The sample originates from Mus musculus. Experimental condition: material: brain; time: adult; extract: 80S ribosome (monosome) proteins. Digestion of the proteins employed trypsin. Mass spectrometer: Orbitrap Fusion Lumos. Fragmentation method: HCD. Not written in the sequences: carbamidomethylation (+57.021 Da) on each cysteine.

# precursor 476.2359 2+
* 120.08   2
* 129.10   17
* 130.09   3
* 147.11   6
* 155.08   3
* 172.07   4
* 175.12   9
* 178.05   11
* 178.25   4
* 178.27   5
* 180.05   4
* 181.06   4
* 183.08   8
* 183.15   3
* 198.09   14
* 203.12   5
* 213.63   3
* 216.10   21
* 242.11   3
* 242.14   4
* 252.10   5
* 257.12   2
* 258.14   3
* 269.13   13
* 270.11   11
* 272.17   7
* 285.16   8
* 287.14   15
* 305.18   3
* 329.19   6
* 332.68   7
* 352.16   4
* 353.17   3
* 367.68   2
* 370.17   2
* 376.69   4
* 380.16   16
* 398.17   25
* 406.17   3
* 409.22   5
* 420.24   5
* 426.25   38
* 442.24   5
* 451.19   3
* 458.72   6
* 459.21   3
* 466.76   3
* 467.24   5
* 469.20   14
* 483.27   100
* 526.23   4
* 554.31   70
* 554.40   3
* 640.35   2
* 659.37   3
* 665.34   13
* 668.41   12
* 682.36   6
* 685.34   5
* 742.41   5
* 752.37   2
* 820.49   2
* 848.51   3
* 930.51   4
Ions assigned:
y1 +R 175.12
y2 +P 272.17
y3 +G 329.19
y4 +P 426.25
y5 +G 483.27
y5(2+) 242.14
y6 +A 554.31
y7 +Q 682.36
b2 +(pyro)-QA 183.08
b3 +S 270.11
b4 +Q 398.17
b5 +A 469.20
b6 +G 526.23
y4-NH3 409.22
y7-NH3 665.34
y8-NH3 752.37
y8-NH3(2+) 376.69
b3-H2O 252.10
b4-H2O 380.16
b5-H2O 451.19
a2 155.08
a3 242.11
a4 370.17
int. SQ-H2O 198.09
int. SQ 216.10
int. QAG 257.12
int. ASQ-H2O 269.13
int. ASQ 287.14
Match: (pyro)-QASQAGPGPR [almost certain, 99%]
PTMs: cyclisation to pyroglutamate on the N-terminus | Calculated mass: 950.4570 Da | Precursor error: +0.3 ppm | Species: Mus musculus | Observed mass: 950.457 Da | Residues the ladder does not order: Q1-A2